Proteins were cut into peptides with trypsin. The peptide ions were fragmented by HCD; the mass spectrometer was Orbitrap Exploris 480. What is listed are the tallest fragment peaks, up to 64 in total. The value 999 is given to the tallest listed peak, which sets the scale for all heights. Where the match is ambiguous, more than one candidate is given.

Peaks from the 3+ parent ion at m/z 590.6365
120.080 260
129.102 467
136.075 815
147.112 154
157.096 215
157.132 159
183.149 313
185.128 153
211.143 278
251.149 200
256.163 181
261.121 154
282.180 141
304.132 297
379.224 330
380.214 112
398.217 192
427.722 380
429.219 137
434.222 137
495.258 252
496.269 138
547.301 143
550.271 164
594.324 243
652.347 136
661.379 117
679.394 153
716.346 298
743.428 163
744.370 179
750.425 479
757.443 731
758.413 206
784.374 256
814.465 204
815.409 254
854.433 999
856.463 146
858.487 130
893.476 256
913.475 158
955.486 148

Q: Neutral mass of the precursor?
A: Neutral mass = 3 × (m/z − 1.00728) = 1768.888 Da.

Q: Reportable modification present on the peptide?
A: Yes, record oxidation on M3.

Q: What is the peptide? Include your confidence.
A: GVM[Oxidation]PIAMVTPYVSNFK [probable] or GVMPIAM[Oxidation]VTPYVSNFK [unlikely]
Too few site-determining ions to place the modification firmly.

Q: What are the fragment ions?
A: 120.080 [immonium F]; 129.102 [a2]; 136.075 [immonium Y]; 147.112 [y1]; 157.096 [b2]; 157.132 [internal-IA-CO]; 183.149 [internal-PI-CO]; 185.128 [internal-IA]; 211.143 [internal-PI]; 261.121 [internal-PY]; 282.180 [internal-PIA]; 304.132 [b3]; 427.722 [y7(2+)]; 495.258 [y4]; 594.324 [y5]; 652.347 [b7-CH4SO]; 716.346 [b7]; 815.409 [b8]; 854.433 [y7]; 955.486 [y8]

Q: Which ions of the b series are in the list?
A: b2, b3, b7 and b8.

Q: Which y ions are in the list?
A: y1, y4, y5, y7 and y8.

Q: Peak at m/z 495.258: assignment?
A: The m/z 495.258 peak is y4, meaning the last 4 residues (SNFK), charge 1+.